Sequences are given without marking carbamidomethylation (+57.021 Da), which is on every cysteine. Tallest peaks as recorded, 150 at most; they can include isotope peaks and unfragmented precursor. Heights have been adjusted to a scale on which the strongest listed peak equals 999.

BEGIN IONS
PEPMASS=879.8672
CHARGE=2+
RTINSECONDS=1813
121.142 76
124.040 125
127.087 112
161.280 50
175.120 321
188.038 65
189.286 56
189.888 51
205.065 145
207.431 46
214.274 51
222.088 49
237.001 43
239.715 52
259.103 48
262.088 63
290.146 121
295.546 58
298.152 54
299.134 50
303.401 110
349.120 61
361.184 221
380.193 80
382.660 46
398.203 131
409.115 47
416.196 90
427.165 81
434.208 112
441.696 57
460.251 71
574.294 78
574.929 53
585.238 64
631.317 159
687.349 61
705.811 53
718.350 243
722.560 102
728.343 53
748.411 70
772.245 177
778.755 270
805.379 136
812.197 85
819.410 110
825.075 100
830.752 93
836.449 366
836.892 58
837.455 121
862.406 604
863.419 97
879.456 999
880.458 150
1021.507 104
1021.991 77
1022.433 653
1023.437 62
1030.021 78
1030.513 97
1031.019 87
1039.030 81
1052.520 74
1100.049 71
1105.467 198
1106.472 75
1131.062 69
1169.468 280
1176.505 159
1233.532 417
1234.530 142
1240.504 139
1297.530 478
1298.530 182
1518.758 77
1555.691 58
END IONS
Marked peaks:
175.120 → y1
205.065 → b2
259.103 → int(SGN)
262.088 → b3
290.146 → y2
349.120 → b4
361.184 → y3
398.203 → b5-CH4SO
460.251 → y4
574.294 → y5
585.238 → y11++
631.317 → y6
705.811 → y14++
718.350 → y7
805.379 → y8
862.406 → y9
1022.433 → y10
1023.437 → y10 13C
1105.467 → y11-CH4SO
1106.472 → y11-CH4SO 13C
1169.468 → y11
1176.505 → y12-CH4SO
1233.532 → y13-CH4SO
1234.530 → y13-CH4SO 13C
1240.504 → y12
1297.530 → y13
1298.530 → y13 13C
Rank 1: GM[+15.9949]GSLGAM[+15.9949]CGSSGNVADR [very strong]
Chemical formula: C65H111N23O28S3 | Intensity explained: 50% | Backbone bonds with an ion: 16 of 17 | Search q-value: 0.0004 | Observed mass: 1757.720 Da

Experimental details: The biological source of the sample is Methanococcus maripaludis. The study asks which genes and proteins of the methanogenic archaeon Methanococcus maripaludis respond to selenium supply. Five replicate cultures grown with selenite (culture 0) were serially passaged eight times in selenium-free medium (cultures 1 to 8), and the proteome and transcriptome of selenium-adequate and selenium-depleted cells were compared. Selenium sources and putative transporter mutants were further tested with a reporter strain. The sample: strain: JJ (DSM 2067); genome: CP026606; material: cells; medium: McSe medium. enzyme=trypsin. How were the spectra acquired? On Q Exactive, using HCD.